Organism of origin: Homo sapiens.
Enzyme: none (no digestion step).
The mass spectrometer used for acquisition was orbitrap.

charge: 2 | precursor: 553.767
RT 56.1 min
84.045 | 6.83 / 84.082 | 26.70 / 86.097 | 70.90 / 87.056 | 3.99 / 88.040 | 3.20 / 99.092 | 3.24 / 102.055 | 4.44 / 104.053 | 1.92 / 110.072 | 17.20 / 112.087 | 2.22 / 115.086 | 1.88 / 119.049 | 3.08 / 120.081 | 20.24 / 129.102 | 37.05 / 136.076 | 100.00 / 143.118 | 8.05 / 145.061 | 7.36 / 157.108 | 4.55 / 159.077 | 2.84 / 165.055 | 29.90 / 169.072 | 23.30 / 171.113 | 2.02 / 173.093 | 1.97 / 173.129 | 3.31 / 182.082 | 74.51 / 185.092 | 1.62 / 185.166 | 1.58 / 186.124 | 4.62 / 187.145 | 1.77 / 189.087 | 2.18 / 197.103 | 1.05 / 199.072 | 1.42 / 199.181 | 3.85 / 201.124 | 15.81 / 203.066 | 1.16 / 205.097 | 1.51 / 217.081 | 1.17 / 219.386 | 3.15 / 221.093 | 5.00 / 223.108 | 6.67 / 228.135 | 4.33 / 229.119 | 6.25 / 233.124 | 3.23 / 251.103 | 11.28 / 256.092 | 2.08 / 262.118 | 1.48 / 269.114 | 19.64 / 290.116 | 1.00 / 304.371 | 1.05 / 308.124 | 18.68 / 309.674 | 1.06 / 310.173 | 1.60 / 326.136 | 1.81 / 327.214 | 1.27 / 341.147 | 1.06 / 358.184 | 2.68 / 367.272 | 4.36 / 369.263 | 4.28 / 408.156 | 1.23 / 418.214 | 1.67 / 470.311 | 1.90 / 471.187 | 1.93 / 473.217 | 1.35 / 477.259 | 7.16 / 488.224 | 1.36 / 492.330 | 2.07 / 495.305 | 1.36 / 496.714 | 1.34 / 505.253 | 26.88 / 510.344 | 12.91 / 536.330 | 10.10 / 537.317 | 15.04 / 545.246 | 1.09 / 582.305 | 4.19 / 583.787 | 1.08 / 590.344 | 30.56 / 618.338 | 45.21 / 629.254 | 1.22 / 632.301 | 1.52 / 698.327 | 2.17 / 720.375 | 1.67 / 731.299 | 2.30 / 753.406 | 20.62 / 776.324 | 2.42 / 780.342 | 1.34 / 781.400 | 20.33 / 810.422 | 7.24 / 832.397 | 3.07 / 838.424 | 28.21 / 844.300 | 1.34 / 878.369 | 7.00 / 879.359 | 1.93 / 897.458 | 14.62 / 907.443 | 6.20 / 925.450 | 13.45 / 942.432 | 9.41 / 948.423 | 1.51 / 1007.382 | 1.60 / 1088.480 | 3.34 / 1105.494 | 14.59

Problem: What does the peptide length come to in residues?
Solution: 9 residues long.

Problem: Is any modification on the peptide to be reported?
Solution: The answer is no.

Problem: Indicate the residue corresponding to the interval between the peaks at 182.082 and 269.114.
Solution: The difference is 87.032, which corresponds to serine (S), residue mass 87.032.

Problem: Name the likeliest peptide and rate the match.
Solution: RSNFIYGSY
Chance of being right: 0.99

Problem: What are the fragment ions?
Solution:
* 136.076 = immonium Y
* 182.082 = y1
* 86.097 = immonium L/I
* 618.338 = b5
* 590.344 = a5
* 838.424 = b7
* 505.253 = b4
* 753.406 = a6
* 781.400 = b6
* 120.081 = immonium F
* 269.114 = y2
* 308.124 = y3-H2O
* 897.458 = a8
* 925.450 = b8
* 251.103 = y2-H2O
* 145.061 = int(GS)
* 477.259 = a4
* 907.443 = b8-H2O
* 221.093 = int(YG)
* 87.056 = immonium N
* 358.184 = b3
* 112.087 = immonium R-NH3
* 471.187 = y4-H2O
* 326.136 = y3
* 262.118 = int(NF)
* 488.224 = b4-NH3
* 309.674 = b5(2+)

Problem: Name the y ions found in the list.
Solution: y1, y2 and y3.